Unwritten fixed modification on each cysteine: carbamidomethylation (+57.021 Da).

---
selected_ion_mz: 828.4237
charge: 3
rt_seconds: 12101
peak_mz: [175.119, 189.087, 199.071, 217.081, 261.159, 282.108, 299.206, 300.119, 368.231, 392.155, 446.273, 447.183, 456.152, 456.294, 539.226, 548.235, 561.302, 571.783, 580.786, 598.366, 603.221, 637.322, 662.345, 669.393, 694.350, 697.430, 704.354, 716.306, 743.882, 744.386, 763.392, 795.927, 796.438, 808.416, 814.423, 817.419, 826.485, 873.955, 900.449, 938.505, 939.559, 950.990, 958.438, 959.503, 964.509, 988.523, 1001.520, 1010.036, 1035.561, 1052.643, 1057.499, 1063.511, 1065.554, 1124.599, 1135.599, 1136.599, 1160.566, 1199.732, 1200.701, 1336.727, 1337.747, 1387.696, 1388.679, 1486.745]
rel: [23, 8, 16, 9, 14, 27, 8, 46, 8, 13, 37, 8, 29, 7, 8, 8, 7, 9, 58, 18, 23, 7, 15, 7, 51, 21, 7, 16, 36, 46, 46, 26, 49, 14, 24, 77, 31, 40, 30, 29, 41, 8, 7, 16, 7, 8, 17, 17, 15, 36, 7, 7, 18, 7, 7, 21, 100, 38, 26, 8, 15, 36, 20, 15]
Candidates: {"DTTFTK(carb)IFVGGLPYHTTDASLR": "99%"}
PTMs: carbamylation on K6 | Formula: C112H171N29O35 | Theoretical neutral mass: 2482.2492 Da | Mass error: +0.0 ppm | Neutral mass: 2482.249 Da | Order not fixed by the main ion series: D1-T2, T3-F4, A19-L21
Peak labels: {"y1": 175.119, "y4": 446.273, "y5": 561.302, "y6": 662.345, "y7": 763.392, "y8": 900.449, "y9": 1063.511, "y10": 1160.566, "y10++": 580.786, "y11++": 637.322, "y13": 1387.696, "y13++": 694.350, "y14": 1486.745, "y14++": 743.882, "y15++": 817.419, "y16++": 873.955, "y17++": 959.503, "y18++": 1010.036, "b2": 217.081, "y10-H2O++": 571.783, "y15-H2O++": 808.416, "y17-NH3++": 950.990, "y18-NH3++": 1001.520, "b2-H2O": 199.071, "b3-H2O": 300.119, "b4-H2O": 447.183, "b5-H2O": 548.235, "a2": 189.087, "int(IF)": 261.159, "y14++ iso1": 744.386}

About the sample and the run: Sample: Homo sapiens. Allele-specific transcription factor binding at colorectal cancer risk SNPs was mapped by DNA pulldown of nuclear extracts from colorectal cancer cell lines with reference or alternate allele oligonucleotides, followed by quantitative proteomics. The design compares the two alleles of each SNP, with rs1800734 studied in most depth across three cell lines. Recorded for this sample: strain: LoVo. Cleaved with trypsin. For these spectra the fragmentation method was HCD.